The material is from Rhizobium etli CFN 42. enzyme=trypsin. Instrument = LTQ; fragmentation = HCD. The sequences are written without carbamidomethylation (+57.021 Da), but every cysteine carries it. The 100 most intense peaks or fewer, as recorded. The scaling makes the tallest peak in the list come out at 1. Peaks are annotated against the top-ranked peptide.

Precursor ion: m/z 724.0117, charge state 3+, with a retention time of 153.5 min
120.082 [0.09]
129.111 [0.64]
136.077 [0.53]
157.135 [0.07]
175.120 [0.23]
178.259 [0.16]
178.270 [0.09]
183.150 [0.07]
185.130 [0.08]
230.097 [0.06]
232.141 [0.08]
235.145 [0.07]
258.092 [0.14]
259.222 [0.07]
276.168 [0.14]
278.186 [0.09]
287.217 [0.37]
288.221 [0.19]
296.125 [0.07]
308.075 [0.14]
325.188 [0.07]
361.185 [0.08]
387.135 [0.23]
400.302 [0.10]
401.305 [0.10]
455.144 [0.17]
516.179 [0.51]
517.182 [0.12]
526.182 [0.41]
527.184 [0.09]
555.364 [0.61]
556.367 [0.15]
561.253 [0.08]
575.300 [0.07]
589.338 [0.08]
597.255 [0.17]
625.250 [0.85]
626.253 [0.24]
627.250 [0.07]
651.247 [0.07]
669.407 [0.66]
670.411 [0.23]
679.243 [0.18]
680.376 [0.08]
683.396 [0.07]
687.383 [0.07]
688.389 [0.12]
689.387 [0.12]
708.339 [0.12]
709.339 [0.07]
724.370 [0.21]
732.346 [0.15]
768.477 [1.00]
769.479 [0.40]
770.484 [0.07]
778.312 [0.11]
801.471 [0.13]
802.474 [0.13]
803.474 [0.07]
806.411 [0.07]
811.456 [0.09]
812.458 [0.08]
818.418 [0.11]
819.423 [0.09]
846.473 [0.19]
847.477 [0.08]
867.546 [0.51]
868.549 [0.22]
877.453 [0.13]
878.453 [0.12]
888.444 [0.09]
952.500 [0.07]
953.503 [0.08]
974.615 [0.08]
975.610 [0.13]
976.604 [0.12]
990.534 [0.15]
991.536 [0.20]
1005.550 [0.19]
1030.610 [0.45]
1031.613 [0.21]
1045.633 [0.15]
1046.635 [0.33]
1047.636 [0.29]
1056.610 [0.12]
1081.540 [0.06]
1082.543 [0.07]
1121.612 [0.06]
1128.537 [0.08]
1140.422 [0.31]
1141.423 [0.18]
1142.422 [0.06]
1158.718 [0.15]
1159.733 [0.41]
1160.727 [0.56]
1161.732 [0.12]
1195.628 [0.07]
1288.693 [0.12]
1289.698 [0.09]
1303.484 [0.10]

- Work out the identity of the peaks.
  175.120,y1 +R
555.364,y5
278.186,y5++
669.407,y6 +N
768.477,y7 +V
867.546,y8 +V
1030.610,y9 +Y
1288.693,y11 +EE
308.075,b2 +M[+15.9949]C
455.144,b3 +F
526.182,b4 +A
625.250,b5 +V
1140.422,b9
1303.484,b10 +Y
561.253,b5-CH4SO
597.255,a5
157.135,LA-CO internal
185.130,LA internal
230.097,PC-CO internal
258.092,PC internal
387.135,PCE internal
516.179,PCEE internal
679.243,PCEEY internal
778.312,PCEEYV internal
120.082,Imm-F
136.077,Imm-Y
517.182,PCEE internal isotope
527.184,b4 isotope
556.367,y5 isotope
626.253,b5 isotope
670.411,y6 isotope
769.479,y7 isotope
770.484,y7 2nd isotope
868.549,y8 isotope
1031.613,y9 isotope
1141.423,b9 isotope
1142.422,b9 2nd isotope
1289.698,y11 isotope

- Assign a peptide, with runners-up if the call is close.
  M[+15.9949]CFAVPCEEYVVNPVLAR
Match confidence: 99%

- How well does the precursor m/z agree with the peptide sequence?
  The error is +3.5 ppm, given a calculated m/z of 724.0092.

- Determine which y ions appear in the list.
  y1, y5, y6, y7, y8, y9 and y11.